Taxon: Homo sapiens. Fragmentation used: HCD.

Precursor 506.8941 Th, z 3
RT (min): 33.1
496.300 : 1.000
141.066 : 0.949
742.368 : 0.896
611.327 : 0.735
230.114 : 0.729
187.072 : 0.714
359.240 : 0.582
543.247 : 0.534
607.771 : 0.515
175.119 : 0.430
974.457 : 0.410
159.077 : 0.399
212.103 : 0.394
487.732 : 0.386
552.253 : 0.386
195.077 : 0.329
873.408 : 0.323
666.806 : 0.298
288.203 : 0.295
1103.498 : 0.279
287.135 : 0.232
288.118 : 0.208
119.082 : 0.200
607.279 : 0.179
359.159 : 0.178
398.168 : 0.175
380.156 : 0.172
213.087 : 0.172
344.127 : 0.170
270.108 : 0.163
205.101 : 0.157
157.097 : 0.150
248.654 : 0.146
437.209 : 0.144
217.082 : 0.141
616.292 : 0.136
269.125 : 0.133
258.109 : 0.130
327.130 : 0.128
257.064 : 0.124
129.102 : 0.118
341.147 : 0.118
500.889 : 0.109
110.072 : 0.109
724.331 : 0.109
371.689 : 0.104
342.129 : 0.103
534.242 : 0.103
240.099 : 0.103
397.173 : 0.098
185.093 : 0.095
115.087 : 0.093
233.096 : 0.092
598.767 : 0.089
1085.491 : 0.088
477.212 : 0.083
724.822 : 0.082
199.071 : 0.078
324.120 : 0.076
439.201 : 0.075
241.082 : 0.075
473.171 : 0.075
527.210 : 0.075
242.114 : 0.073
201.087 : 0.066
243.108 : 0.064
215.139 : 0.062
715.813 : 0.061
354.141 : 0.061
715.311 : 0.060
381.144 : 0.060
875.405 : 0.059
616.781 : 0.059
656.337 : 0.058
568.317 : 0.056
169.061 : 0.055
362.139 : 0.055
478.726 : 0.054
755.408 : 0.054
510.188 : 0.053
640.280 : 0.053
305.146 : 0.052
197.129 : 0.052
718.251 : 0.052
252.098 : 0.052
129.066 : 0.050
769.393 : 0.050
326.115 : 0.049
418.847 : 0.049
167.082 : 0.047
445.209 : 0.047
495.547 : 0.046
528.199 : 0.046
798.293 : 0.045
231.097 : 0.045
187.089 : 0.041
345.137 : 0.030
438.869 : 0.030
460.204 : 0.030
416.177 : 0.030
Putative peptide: ADTQETMMDHALR
Probability: 99%
PTMs: none; Formula: C60H99N19O23S2; Monoisotopic mass: 1517.6603 Da; Precursor mass error: +0.1 ppm; Intensity explained: 70%; Bond coverage: 11 of 12; Protein: Amyloid-beta A4 precursor protein-binding family A member 2 (APBA2, Q99767); Precursor neutral mass: 1517.660 Da; Order not shown by the fragments: A1-D2
Identified fragments:
y4+: 496.300
y6+: 742.368
y5+: 611.327
int TQ: 230.114
b2+: 187.072
y3+: 359.240
y9-H2O++: 543.247
y10-NH3++: 607.771
y1+: 175.119
y8+: 974.457
a2+: 159.077
int TQ-H2O: 212.103
y8++: 487.732
y9++: 552.253
y7+: 873.408
y11++: 666.806
y2+: 288.203
y9+: 1103.498
b3+: 288.118
y10-H2O++: 607.279
int TQE: 359.159
b4-H2O+: 398.168
int ET-H2O: 213.087
int ETM-H2O: 344.127
b3-H2O+: 270.108
int TM-CO: 205.101
y4++: 248.654
y7++: 437.209
int DT: 217.082
int QE: 258.109
int TQE-H2O: 341.147
parent-H2O+++: 500.889
immonium H: 110.072
y6++: 371.689
int QE-H2O: 240.099
int TM: 233.096
y9-H2O+: 1085.491
int DT-H2O: 199.071
b5-H2O+: 527.210
y12-NH3++: 715.813
y12-H2O++: 715.311
b2-H2O+: 169.061
int ETM: 362.139
y8-H2O++: 478.726
b5-NH3+: 528.199
int ET: 231.097
int TQET: 460.204
b4+: 416.177